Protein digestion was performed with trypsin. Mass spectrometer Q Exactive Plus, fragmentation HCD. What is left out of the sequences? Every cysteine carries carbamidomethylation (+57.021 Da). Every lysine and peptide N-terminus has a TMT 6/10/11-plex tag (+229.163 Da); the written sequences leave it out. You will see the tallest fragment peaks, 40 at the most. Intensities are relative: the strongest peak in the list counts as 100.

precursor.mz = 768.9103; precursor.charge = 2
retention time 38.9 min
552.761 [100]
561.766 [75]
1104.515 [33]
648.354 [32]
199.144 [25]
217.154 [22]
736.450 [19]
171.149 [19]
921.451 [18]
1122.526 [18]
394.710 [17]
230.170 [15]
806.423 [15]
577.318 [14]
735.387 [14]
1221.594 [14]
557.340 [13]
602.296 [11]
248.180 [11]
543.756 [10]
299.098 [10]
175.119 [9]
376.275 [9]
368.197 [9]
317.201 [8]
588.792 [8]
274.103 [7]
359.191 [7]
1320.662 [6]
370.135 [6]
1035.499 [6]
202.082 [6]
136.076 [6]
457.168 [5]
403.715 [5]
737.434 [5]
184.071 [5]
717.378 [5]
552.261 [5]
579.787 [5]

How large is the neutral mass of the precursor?
1535.806 Da, which is the difference m/z − 1.00728 multiplied by 2.

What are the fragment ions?
217.15 (y_2+ +VV), 317.20 (b_1+ +S), 577.32 (b_3+ +PY), 648.35 (b_4+ +A), 735.39 (b_5+ +S), 806.42 (b_6+ +A), 921.45 (b_7+ +D), 1035.50 (b_8+ +N), 1122.53 (b_9+ +S), 1221.59 (b_10+ +V), 1320.66 (b_11+ +V), 199.14 (y_2-H2O+), 717.38 (b_5-H2O+), 1104.52 (b_9-H2O+), 274.10 (SAD internal), 136.08 (imm(Y)), 230.17 (intact tag)

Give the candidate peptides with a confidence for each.
SPYASADNSVVVV (high, 99%)

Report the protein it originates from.
Glycoside hydrolase (DQK91_09300, A0A6P1ZKJ4), residues 90 to 102.

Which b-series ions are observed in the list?
b1, b3, b4, b5, b6, b7, b8, b9, b10 and b11.

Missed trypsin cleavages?
No missed sites.